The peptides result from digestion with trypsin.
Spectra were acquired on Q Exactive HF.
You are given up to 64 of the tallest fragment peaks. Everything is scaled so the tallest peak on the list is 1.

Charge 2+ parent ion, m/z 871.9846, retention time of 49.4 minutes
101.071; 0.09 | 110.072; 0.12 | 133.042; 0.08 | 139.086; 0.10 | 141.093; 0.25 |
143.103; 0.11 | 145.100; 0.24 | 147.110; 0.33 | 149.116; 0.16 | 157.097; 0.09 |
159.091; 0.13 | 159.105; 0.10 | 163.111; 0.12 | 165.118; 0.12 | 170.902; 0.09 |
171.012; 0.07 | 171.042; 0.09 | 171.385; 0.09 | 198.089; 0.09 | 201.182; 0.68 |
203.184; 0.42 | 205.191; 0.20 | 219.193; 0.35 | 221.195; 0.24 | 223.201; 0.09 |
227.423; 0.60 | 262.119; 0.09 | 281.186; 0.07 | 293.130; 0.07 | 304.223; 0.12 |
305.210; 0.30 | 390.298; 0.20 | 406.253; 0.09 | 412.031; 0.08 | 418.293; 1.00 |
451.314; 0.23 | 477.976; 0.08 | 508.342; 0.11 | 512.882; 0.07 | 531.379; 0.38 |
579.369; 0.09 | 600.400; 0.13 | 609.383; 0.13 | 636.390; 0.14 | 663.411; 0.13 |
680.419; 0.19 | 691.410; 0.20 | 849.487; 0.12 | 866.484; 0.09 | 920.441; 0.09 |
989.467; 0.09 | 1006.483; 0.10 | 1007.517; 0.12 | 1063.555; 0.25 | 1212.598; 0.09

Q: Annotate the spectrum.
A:
mz,ion
451.314,y1
609.383,y3
680.419,y4
866.484,y6
1212.598,y8
418.293,b1
531.379,b2
691.410,b3
1063.555,b6
390.298,a1
663.411,a3
133.042,Imm-C(cam)
159.091,Imm-W
305.210,whole tag

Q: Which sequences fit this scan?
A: (itraq8)-LLC(cam)WADAGTK(itraq8)
Match confidence: very high, 99%

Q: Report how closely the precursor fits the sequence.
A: m/z calculated: 871.9896. Resulting error: -5.7 ppm.